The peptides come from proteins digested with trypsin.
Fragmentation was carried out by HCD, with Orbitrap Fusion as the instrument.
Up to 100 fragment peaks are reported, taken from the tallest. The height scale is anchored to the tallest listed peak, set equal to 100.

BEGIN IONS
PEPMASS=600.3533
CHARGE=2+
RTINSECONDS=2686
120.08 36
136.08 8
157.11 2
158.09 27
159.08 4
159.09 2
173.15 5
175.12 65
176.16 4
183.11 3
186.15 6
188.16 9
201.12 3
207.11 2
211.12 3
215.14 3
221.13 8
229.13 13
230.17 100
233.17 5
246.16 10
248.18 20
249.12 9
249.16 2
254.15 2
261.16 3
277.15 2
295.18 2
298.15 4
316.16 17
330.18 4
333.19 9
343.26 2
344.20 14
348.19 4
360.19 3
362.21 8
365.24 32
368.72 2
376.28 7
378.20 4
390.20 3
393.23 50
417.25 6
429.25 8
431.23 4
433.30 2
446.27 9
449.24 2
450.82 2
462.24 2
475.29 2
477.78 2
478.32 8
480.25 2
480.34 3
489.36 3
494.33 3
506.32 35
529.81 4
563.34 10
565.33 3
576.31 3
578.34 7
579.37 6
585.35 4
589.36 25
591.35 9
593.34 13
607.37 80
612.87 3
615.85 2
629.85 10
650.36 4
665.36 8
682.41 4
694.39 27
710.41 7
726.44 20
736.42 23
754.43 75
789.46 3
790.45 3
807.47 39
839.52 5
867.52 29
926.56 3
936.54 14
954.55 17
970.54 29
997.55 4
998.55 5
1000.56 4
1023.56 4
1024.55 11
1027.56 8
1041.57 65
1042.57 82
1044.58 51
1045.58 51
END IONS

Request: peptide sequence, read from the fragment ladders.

Precursor: m/z 600.3533; charge: 2+; neutral mass: 1198.692 Da.

y fragments, read from the C-terminus, starting with one water and one proton (19.018):
y1 175.12: +156.10 = R
y2 246.16: +71.04 = A
y3 333.19: +87.03 = S
y4 446.27: +113.08 = L/I
y5 593.34: +147.07 = F
y6 694.39: +101.05 = T
y7 807.47: +113.08 = L/I
From the final y ion to the whole peptide (MH+): 392.23 = Y with the terminal +229.16

b ladder as read from the N-terminus, with a proton (1.007) as the base:
b1 393.23: +392.22 = Y with the terminal +229.16
b2 506.32: +113.09 = L/I
b3 607.37: +101.05 = T
b4 754.43: +147.06 = F
b5 867.52: +113.09 = L/I
b6 954.55: +87.03 = S
MH+ less water exceeds the last b ion by 227.14, corresponding to tentatively A + R, or L/I + N, or Q + V, order unknown

Answer: the peptide is [TMT6plex]-YLTFLSAR, with calculated mass 1198.691 Da. Caveat: nothing in these steps tells L from I.

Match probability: 99%
Peak labels: y1 (175.12); y2 (246.16); y3 (333.19); y4 (446.27); y5 (593.34); y6 (694.39); y7 (807.47); b1 (393.23); b2 (506.32); b3 (607.37); b4 (754.43); b5 (867.52); b6 (954.55); y1-H2O (157.11); y1-NH3 (158.09); y2-NH3 (229.13); y3-NH3 (316.16); y4-NH3 (429.25); y5-NH3 (576.31); y7-H2O (789.46); y7-NH3 (790.45); b3-H2O (589.36); b4-H2O (736.42); b6-H2O (936.54); a1 (365.24); a2 (478.32); a3 (579.37); a4 (726.44); a5 (839.52); a6 (926.56); parent-H2O²⁺ (591.35); internal-SA (159.08); internal-LS-H2O (183.11); internal-LS (201.12); internal-LT (215.14); internal-TF-CO (221.13); internal-FL-CO (233.17); internal-TF (249.12); internal-FL (261.16); internal-FLS-H2O (330.18); internal-LTF-H2O (344.20); internal-FLS (348.19); internal-LTF (362.21); internal-TFLS (449.24); internal-LTFL (475.29); imm F (120.08); imm Y (136.08); tag ion (230.17)